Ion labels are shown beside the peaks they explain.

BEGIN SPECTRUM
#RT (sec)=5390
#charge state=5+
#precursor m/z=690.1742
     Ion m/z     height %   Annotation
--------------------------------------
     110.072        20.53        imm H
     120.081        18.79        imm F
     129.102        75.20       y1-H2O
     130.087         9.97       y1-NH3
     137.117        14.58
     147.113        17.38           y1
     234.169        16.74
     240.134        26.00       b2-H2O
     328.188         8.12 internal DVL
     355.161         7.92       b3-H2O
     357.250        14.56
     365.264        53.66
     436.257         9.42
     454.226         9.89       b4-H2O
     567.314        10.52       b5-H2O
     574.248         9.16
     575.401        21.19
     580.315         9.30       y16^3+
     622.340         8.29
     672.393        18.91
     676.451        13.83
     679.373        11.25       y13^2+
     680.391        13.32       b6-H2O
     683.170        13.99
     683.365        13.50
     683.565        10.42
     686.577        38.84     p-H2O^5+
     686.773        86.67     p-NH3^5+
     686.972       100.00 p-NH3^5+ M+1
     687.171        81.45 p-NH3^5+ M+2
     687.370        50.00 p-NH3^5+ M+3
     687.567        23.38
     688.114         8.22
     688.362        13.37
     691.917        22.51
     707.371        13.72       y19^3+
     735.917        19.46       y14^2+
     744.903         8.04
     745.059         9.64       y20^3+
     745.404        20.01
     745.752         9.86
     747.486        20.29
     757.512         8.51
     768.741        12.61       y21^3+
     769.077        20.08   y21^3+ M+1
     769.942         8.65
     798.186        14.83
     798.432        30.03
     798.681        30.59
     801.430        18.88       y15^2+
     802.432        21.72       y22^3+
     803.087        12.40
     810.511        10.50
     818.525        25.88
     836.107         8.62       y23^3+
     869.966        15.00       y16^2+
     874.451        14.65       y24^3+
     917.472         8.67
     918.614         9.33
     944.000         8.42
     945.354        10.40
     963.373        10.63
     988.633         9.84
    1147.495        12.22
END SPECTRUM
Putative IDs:
* EKDVLIKDTTALSFFHMLNGAALRGEIETVK [0.90]
Modified residues: none
Molecular formula: C154H252N40O47S
Error: +1.9 ppm
Intensity explained: 57%
Bond coverage: 11 of 30
Protein match: Leucine-rich PPR motif-containing protein, mitochondrial (LRPPRC, P42704)
Residues: 776-806
Species: Homo sapiens
Observed mass: 3445.835 Da

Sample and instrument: The sample originates from Homo sapiens. The study asks which proteins lenalidomide targets for ubiquitination and degradation in myeloid cells relevant to del(5q) myelodysplastic syndrome. Triplex SILAC-labelled cells treated with DMSO or lenalidomide at several doses were mixed and analysed both after diGly (K-ε-GG) ubiquitin remnant enrichment and at the whole proteome level, each with two label-swapped replicates and basic reversed-phase fractionation. Recorded for this sample: extract: whole proteome; method: triplex SILAC (light/medium/heavy), basic reversed-phase fractionation, Q Exactive; silac mix: light DMSO, medium lenalidomide 1 uM, heavy lenalidomide 10 uM; fraction: 08. The peptides come from proteins digested with trypsin. Acquired with HCD fragmentation.